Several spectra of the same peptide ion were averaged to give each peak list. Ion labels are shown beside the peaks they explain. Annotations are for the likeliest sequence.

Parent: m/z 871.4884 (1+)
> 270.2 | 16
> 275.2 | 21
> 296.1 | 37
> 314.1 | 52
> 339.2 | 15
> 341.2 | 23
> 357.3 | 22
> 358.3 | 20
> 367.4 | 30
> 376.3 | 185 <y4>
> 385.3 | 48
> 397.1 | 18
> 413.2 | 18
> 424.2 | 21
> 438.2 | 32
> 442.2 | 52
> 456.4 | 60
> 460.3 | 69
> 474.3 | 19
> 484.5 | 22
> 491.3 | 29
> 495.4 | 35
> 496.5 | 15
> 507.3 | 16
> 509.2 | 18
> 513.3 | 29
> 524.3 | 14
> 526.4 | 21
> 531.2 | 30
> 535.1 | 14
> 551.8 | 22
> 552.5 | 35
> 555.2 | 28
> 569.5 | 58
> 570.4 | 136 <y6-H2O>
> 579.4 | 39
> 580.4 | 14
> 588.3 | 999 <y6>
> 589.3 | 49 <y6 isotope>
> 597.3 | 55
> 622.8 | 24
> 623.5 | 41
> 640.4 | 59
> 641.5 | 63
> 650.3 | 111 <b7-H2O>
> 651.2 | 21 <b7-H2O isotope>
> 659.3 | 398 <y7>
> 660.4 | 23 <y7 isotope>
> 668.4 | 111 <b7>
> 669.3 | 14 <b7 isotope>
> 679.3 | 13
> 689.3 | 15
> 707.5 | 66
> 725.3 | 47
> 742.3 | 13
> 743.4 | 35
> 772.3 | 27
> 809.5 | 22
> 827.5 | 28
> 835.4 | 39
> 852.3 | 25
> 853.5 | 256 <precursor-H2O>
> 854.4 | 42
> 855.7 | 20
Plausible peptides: {"VLAPDTAGK": "near certain"}
Bond coverage: 4 of 8
Source protein: Lipoprotein NlpE (nlpE, P40710)
Protein positions: 216-224
Organism: Escherichia coli
Order taken from the database: V1-L2, P4-D5, T6-A7, G8-K9

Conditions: The sample derives from Escherichia coli. The fragments were produced by CID. Expect fragment mass errors of up to 0.5 m/z.